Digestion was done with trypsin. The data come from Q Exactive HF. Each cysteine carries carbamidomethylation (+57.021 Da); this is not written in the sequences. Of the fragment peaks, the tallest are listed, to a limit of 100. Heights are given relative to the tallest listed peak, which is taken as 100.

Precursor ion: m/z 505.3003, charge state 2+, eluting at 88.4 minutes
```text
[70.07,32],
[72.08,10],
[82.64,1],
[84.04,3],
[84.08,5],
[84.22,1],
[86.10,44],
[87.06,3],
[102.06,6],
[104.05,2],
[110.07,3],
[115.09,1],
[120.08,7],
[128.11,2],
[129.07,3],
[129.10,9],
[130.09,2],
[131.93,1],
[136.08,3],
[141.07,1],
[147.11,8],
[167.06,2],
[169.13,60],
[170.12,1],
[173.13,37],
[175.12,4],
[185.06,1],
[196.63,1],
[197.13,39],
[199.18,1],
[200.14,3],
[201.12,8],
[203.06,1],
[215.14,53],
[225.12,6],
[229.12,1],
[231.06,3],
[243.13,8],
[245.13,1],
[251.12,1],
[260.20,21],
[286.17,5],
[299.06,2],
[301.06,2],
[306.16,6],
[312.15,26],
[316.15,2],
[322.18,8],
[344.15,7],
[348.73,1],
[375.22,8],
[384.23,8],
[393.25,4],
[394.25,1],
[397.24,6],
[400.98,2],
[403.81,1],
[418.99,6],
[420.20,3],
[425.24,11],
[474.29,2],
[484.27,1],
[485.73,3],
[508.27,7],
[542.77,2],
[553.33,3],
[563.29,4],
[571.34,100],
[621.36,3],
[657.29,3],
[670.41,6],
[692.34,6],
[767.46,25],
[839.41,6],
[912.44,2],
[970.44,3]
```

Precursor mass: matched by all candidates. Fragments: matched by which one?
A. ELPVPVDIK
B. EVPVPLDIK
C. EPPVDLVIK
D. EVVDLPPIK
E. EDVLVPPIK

Best fit: A
Ion matches (b and y): 10 for A, 5 for B, 2 for C, 3 for D and 3 for E.

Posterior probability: 99%
Explained peaks: P immonium at 70.07, V immonium at 72.08, E-H2O immonium at 84.04, K-NH3 immonium at 84.08, L/I immonium at 86.10, a1 at 102.06, y1-H2O at 129.10, y1-NH3 at 130.09, y1 at 147.11, internal PV-CO at 169.13, internal PV at 197.13, internal DI-CO at 201.12, a2 at 215.14, b2-H2O at 225.12, internal DI at 229.12, b2 at 243.13, y2 at 260.20, y5 2+ at 286.17, internal PVD at 312.15, b3-H2O at 322.18, y3 at 375.22, y7 2+ at 384.23, internal PVPV at 393.25, internal PVDI at 425.24, y4 at 474.29, internal PVPVD at 508.27, y5-H2O at 553.33, y5 at 571.34, internal PVPVDI at 621.36, y6 at 670.41, y7 at 767.46